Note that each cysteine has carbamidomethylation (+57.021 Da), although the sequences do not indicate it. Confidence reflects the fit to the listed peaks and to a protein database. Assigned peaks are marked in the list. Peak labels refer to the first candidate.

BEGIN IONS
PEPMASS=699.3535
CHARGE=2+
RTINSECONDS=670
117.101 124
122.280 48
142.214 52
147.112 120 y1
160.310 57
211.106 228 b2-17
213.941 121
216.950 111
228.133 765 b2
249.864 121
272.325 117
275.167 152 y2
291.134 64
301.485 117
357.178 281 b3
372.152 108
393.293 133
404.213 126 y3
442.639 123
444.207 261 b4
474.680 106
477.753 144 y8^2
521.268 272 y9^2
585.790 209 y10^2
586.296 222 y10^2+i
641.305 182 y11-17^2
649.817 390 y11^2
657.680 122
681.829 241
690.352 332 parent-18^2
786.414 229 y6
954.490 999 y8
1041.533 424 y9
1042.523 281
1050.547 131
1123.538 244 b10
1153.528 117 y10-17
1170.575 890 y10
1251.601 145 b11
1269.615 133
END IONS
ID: VQESPAPREEQK (confident)
Molecular formula: C58H96N18O22; Precursor error: -1.6 ppm; Observed mass: 1396.692 Da; Order not fixed by the main ion series: P5-A6, P7-E9

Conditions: Sample conditions: run type: standard. Ion dissociation was performed by HCD. Source: synthetic peptides.